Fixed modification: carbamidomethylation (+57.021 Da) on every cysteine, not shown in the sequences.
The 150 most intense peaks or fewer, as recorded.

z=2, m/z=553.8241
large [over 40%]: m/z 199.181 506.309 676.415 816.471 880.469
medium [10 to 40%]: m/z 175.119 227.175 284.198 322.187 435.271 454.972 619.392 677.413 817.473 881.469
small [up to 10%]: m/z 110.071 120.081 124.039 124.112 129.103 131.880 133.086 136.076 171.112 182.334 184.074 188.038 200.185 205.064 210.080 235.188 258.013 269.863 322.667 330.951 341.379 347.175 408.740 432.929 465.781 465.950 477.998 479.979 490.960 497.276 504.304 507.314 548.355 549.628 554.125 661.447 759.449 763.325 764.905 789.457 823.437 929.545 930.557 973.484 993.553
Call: LLGM(ox)GLALFR - almost certain, 99%
Mods: oxidation on M4; Protein match: Serum paraoxonase/arylesterase 1 (PON1, P27169); Order not shown by the fragments: none
Peak assignments:
120.081,imm. F
171.112,int(LG)
175.119,y1
199.181,a2
200.185,a2 13C
205.064,int(GM(ox))
227.175,b2
284.198,b3
322.187,y2
435.271,y3
497.276,y9^2+
506.309,y4
507.314,y4 13C
619.392,y5
676.415,y6
677.413,y6 13C
759.449,y7-CH4SO
816.471,y8-CH4SO
817.473,y8-CH4SO 13C
880.469,y8
881.469,y8 13C
993.553,y9

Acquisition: The sample was obtained from Homo sapiens. Fragmentation type: HCD.